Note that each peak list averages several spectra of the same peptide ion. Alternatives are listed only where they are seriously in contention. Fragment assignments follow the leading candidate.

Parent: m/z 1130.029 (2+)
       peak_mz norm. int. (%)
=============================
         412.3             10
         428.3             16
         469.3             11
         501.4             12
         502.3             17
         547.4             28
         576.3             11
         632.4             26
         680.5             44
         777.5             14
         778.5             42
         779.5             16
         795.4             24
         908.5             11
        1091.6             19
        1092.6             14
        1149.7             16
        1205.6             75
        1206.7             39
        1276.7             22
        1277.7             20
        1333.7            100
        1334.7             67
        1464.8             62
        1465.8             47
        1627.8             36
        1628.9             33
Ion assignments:
- y7+, 778.5
- y11+, 1091.6
- y13+, 1205.6
- y14+, 1276.7
- y15+, 1333.7
- y16+, 1464.8
- y17+, 1627.8
- b6+, 632.4
- b7+, 795.4
- y5-H2O+, 547.4
- b5-H2O+, 501.4
- b5-NH3+, 502.3
- b7-H2O+, 777.5
- b8-H2O+, 908.5
- y7+ M+1, 779.5
- y11+ M+1, 1092.6
- y13+ M+1, 1206.7
- y14+ M+1, 1277.7
- y15+ M+1, 1334.7
- y16+ M+1, 1465.8
- y17+ M+1, 1628.9
First choice: GFQEGLYMGAGGGANAVNPGYTK (confidence 0.90)
Modified residues: none | Elemental formula: C99H147N27O32S | Theoretical neutral mass: 2258.0426 Da | Intensity explained: 87% | Backbone bonds with an ion: 7 of 22 | Source protein: Aquaporin PIP1-5 (PIP1-5, Q9AR14) | Protein positions: 154-176 | Order not fixed by the main ion series: G1-L6, G13-A16, V17-K23

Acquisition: Sample from Zea mays. The peptide ions were fragmented by HCD. Fragment masses are of low resolution, good to about 0.5 m/z.